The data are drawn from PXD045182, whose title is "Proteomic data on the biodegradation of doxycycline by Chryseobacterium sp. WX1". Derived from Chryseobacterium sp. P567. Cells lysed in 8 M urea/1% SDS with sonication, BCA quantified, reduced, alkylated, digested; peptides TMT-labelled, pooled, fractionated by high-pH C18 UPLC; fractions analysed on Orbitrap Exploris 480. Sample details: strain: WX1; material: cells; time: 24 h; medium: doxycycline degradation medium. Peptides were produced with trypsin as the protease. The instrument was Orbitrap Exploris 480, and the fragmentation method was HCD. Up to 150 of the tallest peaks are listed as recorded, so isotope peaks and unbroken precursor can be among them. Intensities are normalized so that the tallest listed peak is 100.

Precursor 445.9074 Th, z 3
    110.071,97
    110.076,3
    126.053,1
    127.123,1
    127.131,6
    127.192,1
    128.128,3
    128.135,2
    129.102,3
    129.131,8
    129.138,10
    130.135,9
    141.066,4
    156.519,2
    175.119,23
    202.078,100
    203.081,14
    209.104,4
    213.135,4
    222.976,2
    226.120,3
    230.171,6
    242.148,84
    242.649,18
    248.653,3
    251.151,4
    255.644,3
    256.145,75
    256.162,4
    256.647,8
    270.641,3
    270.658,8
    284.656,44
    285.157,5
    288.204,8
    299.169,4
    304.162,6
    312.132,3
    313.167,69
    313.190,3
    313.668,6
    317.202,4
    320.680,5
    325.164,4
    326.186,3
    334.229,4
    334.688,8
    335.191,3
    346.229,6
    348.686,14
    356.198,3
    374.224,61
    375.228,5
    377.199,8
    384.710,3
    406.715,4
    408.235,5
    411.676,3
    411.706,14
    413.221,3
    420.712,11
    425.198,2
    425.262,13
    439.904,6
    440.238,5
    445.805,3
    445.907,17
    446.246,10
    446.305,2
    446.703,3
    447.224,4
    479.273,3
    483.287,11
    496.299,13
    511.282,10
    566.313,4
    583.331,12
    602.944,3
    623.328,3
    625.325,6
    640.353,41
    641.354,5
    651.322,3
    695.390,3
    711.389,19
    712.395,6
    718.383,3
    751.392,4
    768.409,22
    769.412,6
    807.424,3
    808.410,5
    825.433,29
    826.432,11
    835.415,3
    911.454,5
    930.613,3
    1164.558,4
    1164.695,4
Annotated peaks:
Imm-H	110.07
tag reporter	127.12
tag reporter	127.13
tag reporter	128.13
tag reporter	128.14
tag reporter	129.13
tag reporter	129.14
tag reporter	130.14
y1	175.12
int. AH	209.10
y3++	213.14
cleaved tag	230.17
y4++	248.65
int. HL	251.15
b3++	256.15
b3++ M+1	256.65
b4++	284.66
b4++ M+1	285.16
y2	288.20
b5-H2O++	304.16
b5++	313.17
b5++ M+1	313.67
b1	317.20
y6++	320.68
a2	346.23
b6++	348.69
y7++	356.20
b2	374.22
b2 M+1	375.23
b7++	377.20
y8++	384.71
y3-NH3	408.24
b8-H2O++	411.71
y9++	413.22
b8++	420.71
y3	425.26
precursor-H2O+++	439.90
precursor-H2O+++ M+1	440.24
precursor+++	445.91
precursor+++ M+1	446.25
y4-NH3	479.27
a3	483.29
y4	496.30
b3	511.28
y5	583.33
y6-NH3	623.33
b5	625.33
y6	640.35
y6 M+1	641.35
y7	711.39
y7 M+1	712.40
y8-NH3	751.39
y8	768.41
y8 M+1	769.41
y9-H2O	807.42
y9-NH3	808.41
y9	825.43
y9 M+1	826.43
b9	911.45
Potential peptides:
* [+229.1629]-SGHGGAGSAHLR (very strong, 99%)
Modified residues: a TMT 6/10/11-plex tag on the N-terminus; Error: -0.2 ppm; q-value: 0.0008; Order not fixed by the main ion series: none